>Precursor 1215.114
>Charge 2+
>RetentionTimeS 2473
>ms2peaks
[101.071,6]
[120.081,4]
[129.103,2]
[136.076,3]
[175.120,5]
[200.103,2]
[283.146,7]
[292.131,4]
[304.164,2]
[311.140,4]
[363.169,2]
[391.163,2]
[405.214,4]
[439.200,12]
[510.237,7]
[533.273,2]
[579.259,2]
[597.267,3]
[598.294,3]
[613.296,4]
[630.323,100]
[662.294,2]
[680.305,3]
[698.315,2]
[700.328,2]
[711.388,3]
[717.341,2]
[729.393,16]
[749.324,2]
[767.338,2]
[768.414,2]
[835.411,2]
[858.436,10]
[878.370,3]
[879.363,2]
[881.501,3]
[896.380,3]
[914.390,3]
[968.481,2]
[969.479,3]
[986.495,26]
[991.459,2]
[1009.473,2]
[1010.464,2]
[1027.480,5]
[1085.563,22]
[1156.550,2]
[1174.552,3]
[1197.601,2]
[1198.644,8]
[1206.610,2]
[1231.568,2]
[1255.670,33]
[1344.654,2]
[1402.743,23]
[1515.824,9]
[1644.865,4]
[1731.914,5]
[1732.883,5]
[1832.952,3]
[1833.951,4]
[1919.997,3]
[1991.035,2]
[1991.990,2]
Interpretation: FYQASTSELFGLVQEVPQTER [firm, 99%]
Modified residues: none
Monoisotopic mass: 2428.1911 Da
Share of listed intensity explained: 90%
Bond coverage: 19 of 20
Source protein: GDP-mannose 4,6-dehydratase (gmd, Q72EX0)
Protein's organism: Nitratidesulfovibrio vulgaris
Ions assigned: 101.071: immonium Q, 120.081: immonium F, 136.076: immonium Y, 175.120: y1, 200.103: internal-QA, 283.146: a2, 292.131: internal-YQ, 304.164: y2, 311.140: b2, 363.169: internal-YQA, 405.214: y3, 439.200: b3, 510.237: b4, 533.273: y4, 579.259: b5-H2O, 597.267: b5, 613.296: y5-NH3, 630.323: y5, 680.305: b6-H2O, 698.315: b6, 711.388: y6-H2O, 729.393: y6, 767.338: b7-H2O, 858.436: y7, 896.380: b8-H2O, 914.390: b8, 968.481: y8-H2O, 969.479: y8-NH3, 986.495: y8, 1009.473: b9-H2O, 1027.480: b9, 1085.563: y9, 1174.552: b10, 1198.644: y10, 1231.568: b11, 1255.670: y11, 1344.654: b12, 1402.743: y12, 1515.824: y13, 1644.865: y14, 1731.914: y15, 1832.952: y16, 1833.951: y16 M+1, 1919.997: y17, 1991.035: y18

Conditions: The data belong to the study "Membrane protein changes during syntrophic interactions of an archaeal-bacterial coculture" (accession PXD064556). Organisms in this study: Nitratidesulfovibrio vulgaris str. Hildenborough and Methanococcus maripaludis S2. Recorded for this sample: material: whole cells; medium: CCMA medium, anaerobic, 37 °C; time: stationary phase. For digestion, trypsin was used. Data were collected with HCD fragmentation on Orbitrap Exploris 480.